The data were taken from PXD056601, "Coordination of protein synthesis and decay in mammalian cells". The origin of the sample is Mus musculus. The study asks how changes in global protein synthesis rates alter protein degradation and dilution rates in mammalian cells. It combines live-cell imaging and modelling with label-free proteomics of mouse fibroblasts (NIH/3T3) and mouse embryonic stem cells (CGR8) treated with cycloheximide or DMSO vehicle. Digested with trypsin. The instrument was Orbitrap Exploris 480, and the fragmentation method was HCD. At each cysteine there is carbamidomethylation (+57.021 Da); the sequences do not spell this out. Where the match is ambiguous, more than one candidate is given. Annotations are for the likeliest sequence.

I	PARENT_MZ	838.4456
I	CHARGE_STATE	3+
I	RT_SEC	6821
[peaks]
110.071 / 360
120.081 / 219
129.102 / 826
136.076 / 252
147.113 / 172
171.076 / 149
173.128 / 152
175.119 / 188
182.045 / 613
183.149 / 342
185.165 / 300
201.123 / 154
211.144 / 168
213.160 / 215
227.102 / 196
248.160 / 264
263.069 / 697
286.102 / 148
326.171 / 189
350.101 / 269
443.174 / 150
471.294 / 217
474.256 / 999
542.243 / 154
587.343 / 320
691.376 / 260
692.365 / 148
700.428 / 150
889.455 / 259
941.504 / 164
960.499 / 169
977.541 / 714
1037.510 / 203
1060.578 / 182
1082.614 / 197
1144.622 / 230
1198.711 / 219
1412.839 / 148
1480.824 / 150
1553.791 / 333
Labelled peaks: 147.113 is y1 +K, 248.160 is y2 +T, 474.256 is y4 +PE, 587.343 is y5 +L, 700.428 is y6 +I, 1198.711 is y11, 1412.839 is y13 +TL, 977.541 is y18^2, 1082.614 is y20^2 +PL, 263.069 is b2 +DM(ox), 350.101 is b3 +S, 129.102 is y1-H2O, 286.102 is b3-CH4SO, 542.243 is int PESEV
Proposed sequence: DM(ox)SPLPESEVTLGKDVVILPETK
Probability: 90%
Modifications: oxidation on M2
Molecular formula: C110H185N25O39S
Calculated mass: 2512.2982 Da
Matched intensity: 47%
Backbone bonds with an ion: 10 of 22
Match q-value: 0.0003
Source protein: Microtubule-associated protein 4 (Map4, P27546)
Location: 473-495
Observed mass: 2512.315 Da